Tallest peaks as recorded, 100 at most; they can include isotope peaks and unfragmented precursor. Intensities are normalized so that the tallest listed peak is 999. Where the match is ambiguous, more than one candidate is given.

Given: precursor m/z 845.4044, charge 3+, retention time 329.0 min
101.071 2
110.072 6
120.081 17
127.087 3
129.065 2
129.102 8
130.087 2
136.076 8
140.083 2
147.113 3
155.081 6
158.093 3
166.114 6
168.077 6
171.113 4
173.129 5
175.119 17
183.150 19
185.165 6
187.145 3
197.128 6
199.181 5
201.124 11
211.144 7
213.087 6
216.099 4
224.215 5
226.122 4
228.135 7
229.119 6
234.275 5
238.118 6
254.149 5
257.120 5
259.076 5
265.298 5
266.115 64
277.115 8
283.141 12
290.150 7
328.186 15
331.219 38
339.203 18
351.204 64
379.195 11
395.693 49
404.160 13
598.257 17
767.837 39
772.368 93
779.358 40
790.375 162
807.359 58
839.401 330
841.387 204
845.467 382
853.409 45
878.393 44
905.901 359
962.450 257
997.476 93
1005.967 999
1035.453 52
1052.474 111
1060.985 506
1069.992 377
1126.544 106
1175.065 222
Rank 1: QGPLQSIEFFTAYFDSQEDRR (confidence 99%)
Molecular formula: C113H164N30O37
Intensity explained: 82%
Cleavages seen: 12 of 20
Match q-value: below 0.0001
Protein: Putative transmembrane protein (BN1205_015800, B9Q593)
Location: 381-401
Organism: Toxoplasma gondii
Measured neutral mass: 2533.191 Da
Order not fixed by the main ion series: Q1-G2, F10-Y13, F14-D15, S16-D19
Annotation:
* 101.071 = a(1)
* 120.081 = imm(F)
* 127.087 = internal-GP-CO
* 136.076 = imm(Y)
* 155.081 = internal-GP
* 158.093 = a(2)
* 166.114 = y(2)++
* 168.077 = b(2)-H2O
* 173.129 = internal-SI-CO
* 175.119 = y(1)
* 183.150 = internal-PL-CO
* 201.124 = internal-SI
* 211.144 = internal-PL
* 216.099 = internal-QS
* 266.115 = b(3)-NH3
* 283.141 = b(3)
* 331.219 = y(2)
* 339.203 = internal-PLQ
* 379.195 = b(4)-NH3
* 395.693 = y(6)++
* 767.837 = y(12)++
* 772.368 = y(6)-H2O
* 790.375 = y(6)
* 839.401 = parent-H2O+++
* 841.387 = y(13)++
* 905.901 = y(14)++
* 962.450 = y(15)++
* 1005.967 = y(16)++
* 1035.453 = y(8)-NH3
* 1052.474 = y(8)
* 1060.985 = y(17)-H2O++
* 1069.992 = y(17)++
* 1126.544 = y(18)++
* 1175.065 = y(19)++

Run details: Species listed for the study: Homo sapiens and Toxoplasma gondii RH. The sample: strain: RH AP2XII-1 mAID / AP2XI-2 mAID; material: infected human foreskin fibroblast cells; genotype: AP2XII-1 and AP2XI-2 conditional double knockdown (auxin-inducible degron); treatment: indole-3-acetic acid (AP2 depletion); time: 48 h; medium: DMEM with 10% fetal bovine serum. The peptides result from digestion with trypsin. Spectra from Q Exactive HF.